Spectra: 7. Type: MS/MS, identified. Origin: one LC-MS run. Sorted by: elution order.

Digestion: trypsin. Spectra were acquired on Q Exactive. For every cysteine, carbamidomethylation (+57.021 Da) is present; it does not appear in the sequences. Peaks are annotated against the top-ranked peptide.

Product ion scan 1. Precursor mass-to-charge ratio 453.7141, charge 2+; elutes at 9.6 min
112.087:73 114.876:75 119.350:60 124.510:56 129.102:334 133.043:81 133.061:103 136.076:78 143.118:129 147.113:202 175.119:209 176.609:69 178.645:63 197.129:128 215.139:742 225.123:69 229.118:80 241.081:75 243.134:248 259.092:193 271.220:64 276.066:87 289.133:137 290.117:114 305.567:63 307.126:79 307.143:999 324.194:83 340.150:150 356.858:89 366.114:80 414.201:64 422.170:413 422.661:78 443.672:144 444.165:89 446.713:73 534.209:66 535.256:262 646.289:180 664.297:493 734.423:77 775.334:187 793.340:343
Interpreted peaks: 307.143 -> y(2) | 215.139 -> a(2) | 664.297 -> y(5) | 422.170 -> y(3) | 793.340 -> y(6) | 129.102 -> y(1)-H2O | 535.256 -> y(4) | 243.134 -> b(2) | 147.113 -> y(1) | 259.092 -> EE internal | 775.334 -> y(6)-H2O | 646.289 -> y(5)-H2O | 289.133 -> y(2)-H2O | 290.117 -> y(2)-NH3 | 276.066 -> DC internal | 133.043 -> immonium C(cam) | 229.118 -> ID internal | 241.081 -> EE-H2O internal | 225.123 -> b(2)-H2O
Possible peptides: {"IEEIDCK": "very strong"}
Elemental formula: C37H63N9O15S | Calculated mass: 905.4164 Da | Mass error: -3.1 ppm | Bonds covered: 6 of 6 | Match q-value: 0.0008 | Observed mass: 905.414 Da

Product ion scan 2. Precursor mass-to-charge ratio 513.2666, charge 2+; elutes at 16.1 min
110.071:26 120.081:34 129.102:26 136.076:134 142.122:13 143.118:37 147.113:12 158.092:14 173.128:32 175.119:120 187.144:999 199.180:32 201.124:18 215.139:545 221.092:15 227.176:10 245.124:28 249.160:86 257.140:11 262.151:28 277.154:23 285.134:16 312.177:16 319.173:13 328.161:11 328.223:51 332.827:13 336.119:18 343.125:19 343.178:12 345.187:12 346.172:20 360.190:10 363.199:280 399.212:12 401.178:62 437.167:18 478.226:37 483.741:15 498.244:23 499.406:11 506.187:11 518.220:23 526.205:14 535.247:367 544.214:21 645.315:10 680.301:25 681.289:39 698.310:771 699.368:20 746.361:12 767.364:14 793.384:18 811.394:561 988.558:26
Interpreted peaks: 187.144 -> a(2) | 698.310 -> y(6) | 811.394 -> y(7) | 215.139 -> b(2) | 535.247 -> y(5) | 363.199 -> y(3) | 136.076 -> immonium Y | 175.119 -> y(1) | 249.160 -> IY-CO internal | 328.223 -> b(3) | 681.289 -> y(6)-NH3 | 478.226 -> y(4) | 199.180 -> LI-CO internal | 262.151 -> y(2) | 245.124 -> y(2)-NH3 | 680.301 -> y(6)-H2O | 518.220 -> y(5)-NH3 | 277.154 -> IY internal | 346.172 -> y(3)-NH3 | 336.119 -> YGD internal | 793.384 -> y(7)-H2O | 437.167 -> YGDT internal | 221.092 -> YG internal | 158.092 -> y(1)-NH3 | 345.187 -> y(3)-H2O | 227.176 -> LI internal
Possible peptides: {"TLIYGDTSR": "very strong"}
Elemental formula: C44H72N12O16 | Calculated mass: 1024.5189 Da | Mass error: -0.3 ppm | Bonds covered: 7 of 8 | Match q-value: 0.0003 | Observed mass: 1024.519 Da

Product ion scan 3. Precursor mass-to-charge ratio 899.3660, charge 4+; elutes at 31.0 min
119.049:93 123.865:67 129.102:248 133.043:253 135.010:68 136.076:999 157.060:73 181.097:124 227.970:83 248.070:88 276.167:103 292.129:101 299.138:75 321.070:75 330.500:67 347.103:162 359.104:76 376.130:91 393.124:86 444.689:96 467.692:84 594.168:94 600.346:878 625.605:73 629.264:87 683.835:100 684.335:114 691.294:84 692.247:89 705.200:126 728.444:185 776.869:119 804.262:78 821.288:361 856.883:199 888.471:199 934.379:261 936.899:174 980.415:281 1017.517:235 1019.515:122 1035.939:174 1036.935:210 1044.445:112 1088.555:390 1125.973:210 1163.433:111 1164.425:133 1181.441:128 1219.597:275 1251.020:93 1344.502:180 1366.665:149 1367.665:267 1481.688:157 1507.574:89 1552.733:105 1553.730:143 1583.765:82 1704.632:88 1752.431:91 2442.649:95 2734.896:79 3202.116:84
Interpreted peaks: 136.076 -> immonium Y | 600.346 -> y(5) | 1088.555 -> y(9) | 821.288 -> b(6) | 980.415 -> y(16)++ | 1219.597 -> y(10) | 934.379 -> b(7) | 133.043 -> immonium C(cam) | 1017.517 -> y(8) | 1125.973 -> y(18)++ | 888.471 -> y(7) | 856.883 -> y(14)++ | 728.444 -> y(6) | 1344.502 -> b(10) | 936.899 -> y(15)++ | 1035.939 -> y(17)-NH3++ | 347.103 -> CAD internal | 1481.688 -> y(12) | 1366.665 -> y(11) | 1553.730 -> y(13) 13C | 1164.425 -> b(9)-NH3 | 1181.441 -> b(9) | 776.869 -> y(13)++ | 684.335 -> y(11)++ 13C | 1044.445 -> y(17)++ | 1163.433 -> b(9)-H2O | 1552.733 -> y(13) | 276.167 -> y(2) | 292.129 -> YQ internal | 683.835 -> y(11)++ | 1251.020 -> y(20)++ | 376.130 -> QSC internal | 1507.574 -> b(11) | 692.247 -> b(5) | 248.070 -> CS internal | 467.692 -> b(7)++ | 804.262 -> b(6)-NH3 | 321.070 -> CC internal
Possible peptides: {"KCQCDELCSYYQSCCADFMAECKPQVTR": "very strong"}
Elemental formula: C145H224N42O51S7 | Calculated mass: 3593.4271 Da | Mass error: +2.2 ppm | Bonds covered: 20 of 27 | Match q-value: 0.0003 | Observed mass: 3593.435 Da

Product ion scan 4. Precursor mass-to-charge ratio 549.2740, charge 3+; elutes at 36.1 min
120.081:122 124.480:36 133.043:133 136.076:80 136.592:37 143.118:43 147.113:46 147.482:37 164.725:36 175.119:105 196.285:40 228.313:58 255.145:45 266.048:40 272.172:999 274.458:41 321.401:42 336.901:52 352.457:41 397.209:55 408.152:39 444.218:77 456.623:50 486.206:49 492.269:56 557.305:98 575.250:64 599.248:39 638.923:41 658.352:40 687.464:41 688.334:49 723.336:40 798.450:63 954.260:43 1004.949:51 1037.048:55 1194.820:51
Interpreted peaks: 272.172 -> y(2) | 133.043 -> immonium C(cam) | 175.119 -> y(1) | 557.305 -> y(5) | 575.250 -> b(5) | 798.450 -> y(8) | 688.334 -> b(6) | 255.145 -> y(2)-NH3
Possible peptides: {"ISENMLCAGILGDPR": "very strong"}
Elemental formula: C68H116N20O23S2 | Calculated mass: 1644.7964 Da | Mass error: +2.3 ppm | Bonds covered: 6 of 14 | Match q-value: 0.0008 | Observed mass: 1644.800 Da

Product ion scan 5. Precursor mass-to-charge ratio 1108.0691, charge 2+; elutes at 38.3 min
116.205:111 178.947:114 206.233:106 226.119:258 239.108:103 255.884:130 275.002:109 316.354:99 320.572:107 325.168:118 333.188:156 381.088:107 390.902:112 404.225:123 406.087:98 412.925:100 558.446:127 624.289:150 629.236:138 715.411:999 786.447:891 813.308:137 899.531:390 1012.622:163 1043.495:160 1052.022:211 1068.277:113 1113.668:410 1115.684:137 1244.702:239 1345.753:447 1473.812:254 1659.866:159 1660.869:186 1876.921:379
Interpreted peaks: 715.411 -> y(7) | 786.447 -> y(8) | 1345.753 -> y(13) | 1113.668 -> y(11) | 899.531 -> y(9) | 1876.921 -> y(18) | 226.119 -> PQ internal | 1473.812 -> y(14) | 1244.702 -> y(12) | 1660.869 -> y(16) 13C | 1012.622 -> y(10) | 1659.866 -> y(16) | 333.188 -> y(3) | 629.236 -> PQGCGE internal | 404.225 -> y(4)
Possible peptides: {"LPQGCGEQTMTLLAPTLAASR": "very strong"}
Elemental formula: C93H159N27O31S2 | Calculated mass: 2214.1137 Da | Mass error: +4.5 ppm | Bonds covered: 12 of 20 | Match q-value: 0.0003 | Observed mass: 2214.124 Da

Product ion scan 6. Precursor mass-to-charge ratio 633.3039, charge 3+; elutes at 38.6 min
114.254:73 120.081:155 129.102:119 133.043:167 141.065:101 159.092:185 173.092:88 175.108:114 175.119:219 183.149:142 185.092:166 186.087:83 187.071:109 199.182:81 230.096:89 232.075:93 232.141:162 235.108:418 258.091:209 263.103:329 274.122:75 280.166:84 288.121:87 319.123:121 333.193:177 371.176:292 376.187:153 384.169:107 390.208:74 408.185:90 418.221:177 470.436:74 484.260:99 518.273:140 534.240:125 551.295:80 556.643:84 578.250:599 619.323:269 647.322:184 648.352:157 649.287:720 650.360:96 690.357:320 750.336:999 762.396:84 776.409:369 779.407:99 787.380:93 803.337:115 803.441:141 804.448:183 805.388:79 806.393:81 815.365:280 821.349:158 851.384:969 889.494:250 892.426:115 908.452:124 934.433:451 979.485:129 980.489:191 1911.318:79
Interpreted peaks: 750.336 -> y(6) | 851.384 -> y(7) | 649.287 -> y(5) | 578.250 -> y(4) | 934.433 -> b(8) | 371.176 -> b(3) | 175.119 -> y(1) | 258.091 -> PC internal | 159.092 -> immonium W | 647.322 -> b(5) | 418.221 -> y(3) | 133.043 -> immonium C(cam) | 232.141 -> y(2) | 183.149 -> a(2) | 534.240 -> PCLY internal | 187.071 -> GE internal | 484.260 -> b(4) | 787.380 -> b(7)-H2O | 232.075 -> AC internal | 230.096 -> PC-CO internal | 173.092 -> TA internal | 288.121 -> TGE internal | 806.393 -> b(7) 13C | 805.388 -> b(7) | 274.122 -> CL internal
Possible peptides: {"LPCLYTGEITTACWGR": "very strong"}
Elemental formula: C83H128N22O25S2 | Calculated mass: 1896.8862 Da | Mass error: +1.9 ppm | Bonds covered: 12 of 15 | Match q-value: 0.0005 | Observed mass: 1896.890 Da
Likely co-fragmented peptide: QHVVSVEEALLATGQWK, 3+, precursor 632.34. Ions: 333.193 -> y(2) | 518.273 -> y(4) | 551.295 -> b(5) | 619.323 -> y(5) | 650.360 -> b(6) | 690.357 -> y(6) | 779.407 -> b(7) | 803.441 -> y(7) | 908.452 -> b(8) | 979.485 -> b(9)

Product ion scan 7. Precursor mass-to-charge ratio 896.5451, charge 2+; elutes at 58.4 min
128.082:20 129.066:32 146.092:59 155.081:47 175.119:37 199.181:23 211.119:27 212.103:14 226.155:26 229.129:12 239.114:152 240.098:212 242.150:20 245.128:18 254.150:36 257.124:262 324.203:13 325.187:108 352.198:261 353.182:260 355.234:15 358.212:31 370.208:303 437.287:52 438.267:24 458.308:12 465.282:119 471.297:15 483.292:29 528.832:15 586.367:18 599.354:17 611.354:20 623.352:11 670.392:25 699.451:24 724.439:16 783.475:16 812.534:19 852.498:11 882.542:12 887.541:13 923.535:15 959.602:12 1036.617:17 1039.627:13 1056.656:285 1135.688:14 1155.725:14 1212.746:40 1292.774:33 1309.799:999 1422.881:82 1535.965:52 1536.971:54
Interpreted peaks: 1309.799 -> y(12) | 370.208 -> b(3) | 1056.656 -> y(9) | 257.124 -> b(2) | 352.198 -> b(3)-H2O | 353.182 -> b(3)-NH3 | 240.098 -> b(2)-NH3 | 239.114 -> b(2)-H2O | 465.282 -> b(4)-H2O | 1422.881 -> y(13) | 1536.971 -> y(14) 13C | 1535.965 -> y(14) | 155.081 -> PG internal | 1212.746 -> y(11) | 175.119 -> y(1) | 254.150 -> PGV internal | 1292.774 -> y(12)-NH3 | 358.212 -> PFL internal | 483.292 -> b(4) | 670.392 -> PFLLQA internal | 699.451 -> y(6) | 611.354 -> PGVPFL internal | 242.150 -> QL internal | 812.534 -> y(7) | 245.128 -> PF internal | 586.367 -> y(5) | 599.354 -> PFLLQ internal | 471.297 -> PFLL internal | 528.832 -> y(9)++ | 355.234 -> QLI internal | 1155.725 -> y(10) | 887.541 -> parent-H2O++ | 1039.627 -> y(9)-NH3 | 458.308 -> y(4) | 229.129 -> a(2) | 959.602 -> y(8)
Possible peptides: {"QQLIPGVPFLLQALVR": "very strong"}
Elemental formula: C85H142N22O20 | Calculated mass: 1791.0771 Da | Mass error: -0.8 ppm | Bonds covered: 12 of 15 | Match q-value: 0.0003 | Observed mass: 1791.076 Da